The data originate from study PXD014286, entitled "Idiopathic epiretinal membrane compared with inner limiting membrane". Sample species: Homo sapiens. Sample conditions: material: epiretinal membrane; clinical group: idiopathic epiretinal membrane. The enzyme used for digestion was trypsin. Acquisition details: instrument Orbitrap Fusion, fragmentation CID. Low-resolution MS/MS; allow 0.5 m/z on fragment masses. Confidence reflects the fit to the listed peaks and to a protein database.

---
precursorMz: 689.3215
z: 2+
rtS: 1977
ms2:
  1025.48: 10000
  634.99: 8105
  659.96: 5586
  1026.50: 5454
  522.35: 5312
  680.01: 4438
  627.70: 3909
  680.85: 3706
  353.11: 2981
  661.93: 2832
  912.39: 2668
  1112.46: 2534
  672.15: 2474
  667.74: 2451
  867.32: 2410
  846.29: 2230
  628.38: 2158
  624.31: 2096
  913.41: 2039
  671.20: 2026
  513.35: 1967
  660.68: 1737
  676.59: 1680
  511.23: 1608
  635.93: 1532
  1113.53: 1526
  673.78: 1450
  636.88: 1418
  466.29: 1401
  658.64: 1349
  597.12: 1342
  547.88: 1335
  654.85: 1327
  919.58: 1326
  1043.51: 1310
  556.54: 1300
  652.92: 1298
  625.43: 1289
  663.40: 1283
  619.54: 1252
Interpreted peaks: [(353.11, "y3"), (466.29, "y4"), (624.31, "y6"), (867.32, "y8"), (511.23, "b5"), (912.39, "b9"), (1025.48, "b10"), (1112.46, "b11"), (680.01, "p-H2O^2+"), (1026.50, "b10 M+1"), (1113.53, "b11 M+1")]
Proposed peptide: LPSNVDQSALSC[Carbamidomethyl]S
Est. probability: 85%
Modified residues: carbamidomethylation on C12 | Molecular formula: C55H92N16O23S | Theoretical neutral mass: 1376.6242 Da | Explained intensity: 36% | Bonds covered: 5 of 12 | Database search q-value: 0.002 | Source protein: Alpha-crystallin A chain (CRYAA, P02489) | Location: 120-132 | Observed mass: 1376.628 Da | Residues the ladder does not order: L1-V5, D6-Q7, S8-A9, C12-S13